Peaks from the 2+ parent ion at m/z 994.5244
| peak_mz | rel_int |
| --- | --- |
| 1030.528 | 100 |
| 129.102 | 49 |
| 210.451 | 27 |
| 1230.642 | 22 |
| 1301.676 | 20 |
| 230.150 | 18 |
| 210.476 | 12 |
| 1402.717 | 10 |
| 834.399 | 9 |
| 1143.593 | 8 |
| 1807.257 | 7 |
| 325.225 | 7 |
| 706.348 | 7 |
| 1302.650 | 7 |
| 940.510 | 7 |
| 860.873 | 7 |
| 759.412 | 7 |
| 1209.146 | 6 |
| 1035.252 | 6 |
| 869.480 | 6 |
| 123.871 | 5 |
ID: TKLDQTASLPVGAGASASGTR
Reliability: high, 90%
Modified residues: none | Chemical formula: C82H142N26O31 | Calculated monoisotopic mass: 1987.0334 Da | Error: +0.4 ppm | Matched intensity: 60% | Backbone bonds with an ion: 8 of 20 | Protein: Cation/multidrug efflux system outer membrane porin (acrC5, Q0K7R6) | Organism: Cupriavidus necator | Neutral mass: 1987.034 Da
Ions assigned: y12 at 1030.53, y14 at 1230.64, y15 at 1301.68, b2 at 230.15, y16 at 1402.72, y10 at 834.40, y13 at 1143.59, b3-18 at 325.23, y8 at 706.35, b9-18 at 940.51

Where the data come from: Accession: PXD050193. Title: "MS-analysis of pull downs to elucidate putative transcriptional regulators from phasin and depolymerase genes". The sample was obtained from Cupriavidus necator H16. Conditions of this sample: strain: Re2058/pCB113 (derived from H16); material: promoter pull-down eluate from crude protein extract; medium: mineral salts medium with canola oil and urea; treatment: promoter DNA pull-down. Proteolysis: trypsin. The peptides were measured on Q Exactive HF. The software merged each recognised isotope cluster into one peak at charge 1.